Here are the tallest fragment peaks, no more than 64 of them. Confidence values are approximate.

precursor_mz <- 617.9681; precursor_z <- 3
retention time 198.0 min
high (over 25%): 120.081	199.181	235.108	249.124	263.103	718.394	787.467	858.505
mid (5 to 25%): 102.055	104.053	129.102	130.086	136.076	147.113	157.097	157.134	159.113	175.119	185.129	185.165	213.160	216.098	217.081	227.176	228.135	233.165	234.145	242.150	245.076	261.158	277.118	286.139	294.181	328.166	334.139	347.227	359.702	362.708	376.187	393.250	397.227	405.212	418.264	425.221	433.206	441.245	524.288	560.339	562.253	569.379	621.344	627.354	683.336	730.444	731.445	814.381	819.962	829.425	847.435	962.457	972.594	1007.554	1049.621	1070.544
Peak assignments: 147.113 [y1], 294.181 [y2], 393.250 [y3], 524.288 [y4], 621.344 [y5], 718.394 [y6], 359.702 [y6^2+], 847.435 [y7], 962.457 [y8], 277.118 [b2], 334.139 [b3], 433.206 [b4], 562.253 [b5], 129.102 [y1-18], 130.086 [y1-17], 829.425 [y7-18], 249.124 [a2], 405.212 [a4], 286.139 [int(EGV)], 328.166 [int(PMV)], 425.221 [int(PPMV)], 102.055 [E immonium], 104.053 [M immonium], 120.081 [F immonium]
Peptide call: FEGVELNTDEPPMVFK
Confidence in the match: 99%
Modified residues: none | Theoretical neutral mass: 1850.8761 Da | Bonds covered: 12 of 15 | Order not shown by the fragments: F1-E2, L6-T8

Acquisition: In terms of species, the sample is from Homo sapiens. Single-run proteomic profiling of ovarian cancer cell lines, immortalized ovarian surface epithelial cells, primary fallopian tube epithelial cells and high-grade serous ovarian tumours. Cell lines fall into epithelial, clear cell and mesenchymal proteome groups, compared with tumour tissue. Conditions of this sample: material: cell line; strain: TOV112DR. enzyme=trypsin. The method of fragmentation was HCD.